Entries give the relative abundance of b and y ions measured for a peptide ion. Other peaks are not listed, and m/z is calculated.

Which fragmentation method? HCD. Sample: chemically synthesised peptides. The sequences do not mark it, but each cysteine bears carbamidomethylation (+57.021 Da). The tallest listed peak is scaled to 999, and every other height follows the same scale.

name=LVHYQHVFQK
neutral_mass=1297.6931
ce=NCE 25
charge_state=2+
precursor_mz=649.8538
147.113: 50 [y1]
213.160: 30 [b2]
275.171: 70 [y2]
350.219: 190 [b3]
422.240: 130 [y3]
439.238: 30 [b7++]
512.772: 30 [b8++]
513.282: 50 [b4]
521.308: 40 [y4]
543.778: 999 [y8++]
576.801: 140 [b9++]
593.312: 110 [y9++]
641.341: 170 [b5]
658.367: 80 [y5]
778.399: 50 [b6]
786.426: 80 [y6]
877.468: 110 [b7]
949.489: 210 [y7]
1024.536: 80 [b8]
1086.548: 90 [y8]
1152.595: 40 [b9]

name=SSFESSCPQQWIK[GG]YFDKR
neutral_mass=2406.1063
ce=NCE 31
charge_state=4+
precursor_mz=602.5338
175.071: 210 [b2]
175.119: 80 [y1]
303.214: 380 [y2]
322.140: 40 [b3]
364.690: 10 [y5++]
418.241: 50 [y3]
451.182: 90 [b4]
485.759: 100 [y6++]
538.214: 40 [b5]
541.619: 270 [y11+++]
542.301: 240 [y7++]
565.309: 90 [y4]
594.963: 90 [y12+++]
625.246: 20 [b6]
635.341: 240 [y8++]
699.370: 200 [y9++]
728.373: 170 [y5]
763.399: 90 [y10++]
785.277: 20 [b7]
811.926: 999 [y11++]
891.941: 110 [y12++]
935.457: 70 [y13++]
970.510: 160 [y6]
978.973: 230 [y14++]
1043.494: 60 [y15++]
1083.595: 70 [y7]
1269.674: 40 [y8]
1397.732: 20 [y9]

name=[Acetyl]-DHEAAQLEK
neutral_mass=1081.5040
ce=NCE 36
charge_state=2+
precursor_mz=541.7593
147.113: 749 [y1]
276.155: 260 [y2]
295.104: 999 [b2]
389.239: 300 [y3]
424.146: 789 [b3]
463.241: 320 [y8++]
495.183: 739 [b4]
517.298: 50 [y4]
566.221: 649 [b5]
588.335: 150 [y5]
659.372: 370 [y6]
694.279: 569 [b6]
788.415: 270 [y7]
807.363: 120 [b7]

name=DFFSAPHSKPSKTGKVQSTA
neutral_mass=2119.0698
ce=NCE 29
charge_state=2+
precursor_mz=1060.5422
263.103: 130 [b2]
406.193: 80 [y4]
410.171: 90 [b3]
497.203: 90 [b4]
505.262: 40 [y5]
690.378: 90 [y7]
728.399: 50 [y14++]
776.926: 999 [y15++]
791.426: 120 [y8]
802.352: 110 [b7]
808.415: 200 [b15++]
812.444: 150 [y16++]
855.960: 160 [y17++]
857.949: 310 [b16++]
889.384: 110 [b8]
919.521: 40 [y9]
921.979: 519 [b17++]
929.495: 100 [y18++]
965.495: 300 [b18++]
1003.029: 250 [y19++]
1016.018: 370 [b19++]
1017.479: 380 [b9]
1103.605: 490 [y11]
1231.700: 70 [y12]
1318.733: 90 [y13]
1552.844: 70 [y15]

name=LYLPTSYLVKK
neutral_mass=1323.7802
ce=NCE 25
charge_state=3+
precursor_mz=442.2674
147.113: 40 [y1]
275.208: 30 [y2]
277.155: 340 [b2]
325.715: 10 [y5++]
374.276: 40 [y3]
390.239: 40 [b3]
419.755: 20 [y7++]
468.282: 999 [y8++]
487.360: 50 [y4]
524.824: 589 [y9++]
606.355: 100 [y10++]
650.424: 30 [y5]
737.456: 90 [y6]
838.503: 100 [y7]
935.556: 180 [y8]

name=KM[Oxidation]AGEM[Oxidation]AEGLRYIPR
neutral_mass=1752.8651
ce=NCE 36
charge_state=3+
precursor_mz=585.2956
175.119: 280 [y1]
272.172: 360 [y2]
276.138: 120 [b2]
385.256: 120 [y3]
437.767: 879 [y7++]
502.288: 80 [y8++]
533.239: 40 [b5]
537.806: 360 [y9++]
548.319: 240 [y4]
611.324: 160 [y10++]
675.845: 80 [y11++]
704.356: 400 [y12++]
739.875: 999 [y13++]
813.392: 160 [y14++]

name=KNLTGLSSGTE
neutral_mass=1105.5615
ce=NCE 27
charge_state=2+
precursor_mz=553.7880
148.060: 999 [y1]
243.145: 70 [b2]
249.108: 559 [y2]
306.130: 180 [y3]
356.229: 210 [b3]
357.711: 20 [b7++]
393.162: 140 [y4]
401.227: 10 [b8++]
429.738: 30 [b9++]
457.277: 370 [b4]
480.194: 360 [y5]
480.261: 200 [b10++]
514.298: 90 [b5]
593.278: 30 [y6]
627.382: 649 [b6]
650.299: 130 [y7]
714.414: 310 [b7]
751.347: 130 [y8]
801.446: 280 [b8]
858.468: 480 [b9]
864.431: 20 [y9]
959.516: 490 [b10]

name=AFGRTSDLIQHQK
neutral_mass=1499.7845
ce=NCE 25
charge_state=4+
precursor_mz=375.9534
147.113: 70 [y1]
206.619: 20 [y3++]
219.113: 80 [b2]
270.648: 40 [y4++]
275.171: 110 [y2]
327.190: 110 [y5++]
368.175: 10 [b7++]
383.732: 170 [y6++]
412.230: 230 [y3]
428.234: 999 [y11+++]
441.246: 20 [y7++]
477.256: 769 [y12+++]
484.762: 10 [y8++]
540.289: 420 [y4]
641.847: 60 [y11++]
653.373: 200 [y5]
735.342: 30 [b7]
766.457: 10 [y6]
848.426: 20 [b8]

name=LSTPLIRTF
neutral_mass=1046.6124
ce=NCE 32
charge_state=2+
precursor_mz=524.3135
166.086: 20 [y1]
201.123: 60 [b2]
267.134: 20 [y2]
325.205: 10 [y5++]
373.732: 559 [y6++]
423.235: 100 [y3]
424.255: 100 [y7++]
536.319: 290 [y4]
649.403: 290 [y5]
746.456: 999 [y6]
847.504: 150 [y7]
934.536: 170 [y8]

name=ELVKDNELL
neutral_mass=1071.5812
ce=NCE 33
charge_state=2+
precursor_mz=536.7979
132.102: 619 [y1]
243.134: 260 [b2]
245.186: 210 [y2]
342.202: 30 [b3]
585.324: 40 [b5]
699.367: 190 [b6]
731.393: 150 [y6]
828.410: 999 [b7]
830.462: 210 [y7]
941.494: 110 [b8]

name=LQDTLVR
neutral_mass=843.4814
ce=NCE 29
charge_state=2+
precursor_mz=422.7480
175.119: 110 [y1]
242.150: 260 [b2]
603.346: 999 [y5]
731.405: 190 [y6]